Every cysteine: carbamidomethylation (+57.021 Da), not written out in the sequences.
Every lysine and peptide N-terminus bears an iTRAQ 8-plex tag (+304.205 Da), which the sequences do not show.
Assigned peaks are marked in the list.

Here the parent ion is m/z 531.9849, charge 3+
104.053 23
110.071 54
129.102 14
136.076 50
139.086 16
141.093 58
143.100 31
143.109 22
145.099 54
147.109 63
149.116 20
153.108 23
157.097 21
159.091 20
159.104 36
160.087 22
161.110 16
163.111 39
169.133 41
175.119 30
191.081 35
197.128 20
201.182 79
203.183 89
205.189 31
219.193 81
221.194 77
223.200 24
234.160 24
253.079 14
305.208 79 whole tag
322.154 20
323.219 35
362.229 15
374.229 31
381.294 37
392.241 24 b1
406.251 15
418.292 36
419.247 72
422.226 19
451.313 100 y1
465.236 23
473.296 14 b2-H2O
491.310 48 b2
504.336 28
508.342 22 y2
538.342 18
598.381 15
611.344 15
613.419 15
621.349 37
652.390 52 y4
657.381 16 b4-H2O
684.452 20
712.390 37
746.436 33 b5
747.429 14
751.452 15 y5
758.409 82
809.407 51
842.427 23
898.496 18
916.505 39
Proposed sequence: SVPSAPVGSGK
Est. probability: 0.90
Modifications: only the fixed ones; Calculated monoisotopic mass: 1592.9347 Da; Matched intensity: 18%; Protein: CCR4-NOT transcription complex subunit 1 (C7M84_023681, A0A3R7Q0Z2); Observed mass: 1592.933 Da; Termini: one end was not made by the enzyme

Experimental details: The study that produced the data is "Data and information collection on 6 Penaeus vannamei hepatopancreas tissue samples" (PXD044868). Sampled organism(s): Penaeus vannamei. Recorded for this sample: material: hepatopancreas; treatment: white spot syndrome virus infection; time: 12 h post infection. The proteins underwent trypsin digestion. Instrument = Q Exactive HF.